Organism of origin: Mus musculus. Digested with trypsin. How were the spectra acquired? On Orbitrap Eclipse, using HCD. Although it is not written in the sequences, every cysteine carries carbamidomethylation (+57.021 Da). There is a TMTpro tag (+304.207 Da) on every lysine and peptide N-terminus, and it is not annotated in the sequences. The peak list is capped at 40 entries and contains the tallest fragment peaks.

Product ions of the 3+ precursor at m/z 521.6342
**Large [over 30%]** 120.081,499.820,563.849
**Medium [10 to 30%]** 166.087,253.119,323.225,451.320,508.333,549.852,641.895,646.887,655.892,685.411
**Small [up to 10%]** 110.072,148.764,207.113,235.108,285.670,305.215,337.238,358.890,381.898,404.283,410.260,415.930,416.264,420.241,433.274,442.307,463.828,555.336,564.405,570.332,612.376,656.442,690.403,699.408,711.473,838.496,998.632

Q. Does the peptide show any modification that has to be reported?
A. No reportable modification.

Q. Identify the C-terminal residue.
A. F (phenylalanine).

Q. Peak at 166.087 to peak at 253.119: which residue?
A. For a gap of 87.032, the match is serine (S), with residue mass 87.032.

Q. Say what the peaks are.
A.
ion	m/z
y1	166.087
y2	253.119
b1	404.283
b3^2+	337.238
b5^2+	442.307
b6	998.632
b6^2+	499.820
b7^2+	563.849
b8^2+	612.376
b9^2+	655.892
b10^2+	699.408
y2-H2O	235.108
b3-NH3	656.442
b7-NH3^2+	555.336
b9-H2O^2+	646.887
b10-H2O^2+	690.403
immonium F	120.081
intact tag	305.215

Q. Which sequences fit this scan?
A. VIRPLDQPSSF 0.99

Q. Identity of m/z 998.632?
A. m/z 998.632 represents b6, namely the first 6 residues (VIRPLD), charge 1+.

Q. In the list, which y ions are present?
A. y1 and y2.